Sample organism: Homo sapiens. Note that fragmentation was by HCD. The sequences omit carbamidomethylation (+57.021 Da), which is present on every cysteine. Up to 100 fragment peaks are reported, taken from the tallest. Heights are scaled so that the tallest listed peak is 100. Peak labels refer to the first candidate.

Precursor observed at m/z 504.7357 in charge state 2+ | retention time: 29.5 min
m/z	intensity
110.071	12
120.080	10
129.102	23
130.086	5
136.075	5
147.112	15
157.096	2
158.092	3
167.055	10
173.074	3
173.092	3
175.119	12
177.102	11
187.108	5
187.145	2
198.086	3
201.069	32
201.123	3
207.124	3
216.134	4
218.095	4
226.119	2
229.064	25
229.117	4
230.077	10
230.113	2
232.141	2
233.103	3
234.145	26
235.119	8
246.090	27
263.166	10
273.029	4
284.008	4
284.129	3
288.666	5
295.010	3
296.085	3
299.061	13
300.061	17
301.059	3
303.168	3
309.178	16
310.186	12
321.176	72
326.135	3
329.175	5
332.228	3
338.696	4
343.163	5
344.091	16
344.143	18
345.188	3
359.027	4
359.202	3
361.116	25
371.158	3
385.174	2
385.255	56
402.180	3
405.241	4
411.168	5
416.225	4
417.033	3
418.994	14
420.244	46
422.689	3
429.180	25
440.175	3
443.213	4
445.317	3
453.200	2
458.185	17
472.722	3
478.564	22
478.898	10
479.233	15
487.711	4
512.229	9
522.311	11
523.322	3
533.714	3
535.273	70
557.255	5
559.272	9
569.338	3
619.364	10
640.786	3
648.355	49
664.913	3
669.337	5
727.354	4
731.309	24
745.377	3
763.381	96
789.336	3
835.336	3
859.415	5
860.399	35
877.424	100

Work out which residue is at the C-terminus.
Lysine, i.e. K.

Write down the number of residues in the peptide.
It has 9 residues.

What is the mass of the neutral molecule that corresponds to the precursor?
The neutral mass is 1007.457 Da, from (m/z − 1.00728) × 2.

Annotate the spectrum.
y1 +K = 147.112 | y2 +S = 234.145 | y3 +S = 321.176 | y4 +V = 420.244 | y5 +D = 535.273 | y6 +L = 648.355 | y7 +D = 763.381 | y8 +N = 877.424 | b2 +MN = 246.090 | b3 +D = 361.116 | y1-H2O = 129.102 | y1-NH3 = 130.086 | y2-H2O = 216.134 | y3-H2O = 303.168 | y7-H2O = 745.377 | y8-H2O = 859.415 | y8-NH3 = 860.399 | b2-NH3 = 229.064 | b3-NH3 = 344.091 | a2 = 218.095 | VS internal = 187.108 | DL-CO internal = 201.123 | DL internal = 229.117 | ND internal = 230.077 | NDL internal = 343.163 | DLD internal = 344.143 | DLDV internal = 443.213 | NDLD internal = 458.185

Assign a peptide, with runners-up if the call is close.
MNDLDVSSK
ID confidence: 99%

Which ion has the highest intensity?
m/z 877.424 represents y8, namely the last 8 residues (NDLDVSSK), charge 1+.